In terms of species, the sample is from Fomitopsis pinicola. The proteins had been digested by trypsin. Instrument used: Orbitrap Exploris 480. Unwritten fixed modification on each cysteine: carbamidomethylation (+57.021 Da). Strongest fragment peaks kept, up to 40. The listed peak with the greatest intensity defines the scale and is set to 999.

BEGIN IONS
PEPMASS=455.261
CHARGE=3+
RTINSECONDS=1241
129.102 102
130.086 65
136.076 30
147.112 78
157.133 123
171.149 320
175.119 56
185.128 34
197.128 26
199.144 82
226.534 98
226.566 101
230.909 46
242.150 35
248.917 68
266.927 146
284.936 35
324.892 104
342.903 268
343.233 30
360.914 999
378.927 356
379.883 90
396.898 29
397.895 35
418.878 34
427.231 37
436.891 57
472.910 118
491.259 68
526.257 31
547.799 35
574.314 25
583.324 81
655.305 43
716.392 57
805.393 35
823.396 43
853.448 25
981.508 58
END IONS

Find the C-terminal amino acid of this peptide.
The residue is lysine (K).

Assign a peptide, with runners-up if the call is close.
VVAIGAHTQGSPVK [almost certain, 99%]

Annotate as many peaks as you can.
a2+	171.149
y1-H2O+	129.102
b2+	199.144
y12++	583.324
y1+	147.112
y10++	491.259
y1-NH3+	130.086
y10+	981.508
y7+	716.392
y8++	427.231
internal-AIG	242.150
y11++	547.799
y3+	343.233
y12-H2O++	574.314
y8+	853.448

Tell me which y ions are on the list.
y1, y3, y7, y8, y10, y11 and y12.

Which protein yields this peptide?
alcohol dehydrogenase (FOMPIDRAFT_1023704, S8FQI9, Fomitopsis schrenkii), residues 82 to 95.

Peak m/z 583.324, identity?
The peak at m/z 583.324 belongs to y12++, i.e. the last 12 residues (AIGAHTQGSPVK), charge 2+.